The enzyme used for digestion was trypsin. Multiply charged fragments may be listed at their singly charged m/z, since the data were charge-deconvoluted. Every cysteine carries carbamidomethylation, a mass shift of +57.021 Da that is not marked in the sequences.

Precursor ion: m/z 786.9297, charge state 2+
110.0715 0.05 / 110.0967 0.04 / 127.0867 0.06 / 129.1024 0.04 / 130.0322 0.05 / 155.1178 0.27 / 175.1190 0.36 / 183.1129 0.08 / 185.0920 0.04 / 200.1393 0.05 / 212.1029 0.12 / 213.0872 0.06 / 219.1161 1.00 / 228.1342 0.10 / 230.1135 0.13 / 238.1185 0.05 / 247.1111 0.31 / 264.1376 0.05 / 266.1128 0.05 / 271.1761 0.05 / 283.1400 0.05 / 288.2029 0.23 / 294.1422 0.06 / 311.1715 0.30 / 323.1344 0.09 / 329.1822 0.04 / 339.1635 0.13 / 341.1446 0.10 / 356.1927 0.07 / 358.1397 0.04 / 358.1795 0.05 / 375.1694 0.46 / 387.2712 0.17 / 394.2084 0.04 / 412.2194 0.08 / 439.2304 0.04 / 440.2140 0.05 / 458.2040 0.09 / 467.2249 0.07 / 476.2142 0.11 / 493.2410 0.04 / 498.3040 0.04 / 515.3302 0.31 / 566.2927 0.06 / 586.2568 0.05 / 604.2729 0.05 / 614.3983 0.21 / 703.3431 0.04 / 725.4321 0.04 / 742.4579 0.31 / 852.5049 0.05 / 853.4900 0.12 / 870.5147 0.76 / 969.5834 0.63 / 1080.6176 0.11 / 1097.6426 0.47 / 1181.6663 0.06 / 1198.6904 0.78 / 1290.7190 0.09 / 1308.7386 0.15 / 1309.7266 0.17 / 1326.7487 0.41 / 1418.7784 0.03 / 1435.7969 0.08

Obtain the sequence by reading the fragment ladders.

A precursor at m/z 786.9297 with charge 2+ means a neutral mass of 1571.845 Da.

For the y series, read from the C-terminus and start from water plus a proton (19.018):
y1 175.1190: +156.1012 = R
y2 288.2029: +113.0839 = L/I
y3 387.2712: +99.0683 = V
y4 515.3302: +128.0590 = Q
y5 614.3983: +99.0681 = V
y6 742.4579: +128.0596 = Q
y7 870.5147: +128.0568 = Q
y8 969.5834: +99.0687 = V
y9 1097.6426: +128.0592 = Q
y10 1198.6904: +101.0478 = T
y11 1326.7487: +128.0583 = Q
From the last y ion to the whole peptide (MH+): 246.10 = maybe M(+15.99) + V; order not shown

b-ion series, N-terminus onward, starting at 1.007 (a proton):
b2 247.1111: +246.1038 = maybe M(+15.99) + V; order not shown
b3 375.1694: +128.0583 = Q
b4 476.2142: +101.0448 = T
b5 604.2729: +128.0587 = Q
b6 703.3431: +99.0702 = V

Reading, N- to C-terminus: [246.1038 Da]QTQVQQVQVLR (unresolved stretches are given as masses). Any L could be I.

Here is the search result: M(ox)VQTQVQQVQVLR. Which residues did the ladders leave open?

M(ox)V accounts for the 246.1038 gap (calc. 246.104).
The peptide's calculated mass is 1571.845 Da.

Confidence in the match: high, 99%
Marked peaks:
175.1190	y1
183.1129	b2-CH4SO
200.1393	VQ-CO internal
212.1029	QT-H2O internal
219.1161	a2
228.1342	VQ internal
230.1135	QT internal
247.1111	b2
271.1761	y2-NH3
288.2029	y2
311.1715	b3-CH4SO
329.1822	VQT internal
356.1927	QVQ internal
358.1397	b3-NH3
375.1694	b3
387.2712	y3
412.2194	b4-CH4SO
458.2040	b4-H2O
476.2142	b4
498.3040	y4-NH3
515.3302	y4
604.2729	b5
614.3983	y5
703.3431	b6
725.4321	y6-NH3
742.4579	y6
853.4900	y7-NH3
870.5147	y7
969.5834	y8
1080.6176	y9-NH3
1097.6426	y9
1181.6663	y10-NH3
1198.6904	y10
1308.7386	y11-H2O
1309.7266	y11-NH3
1326.7487	y11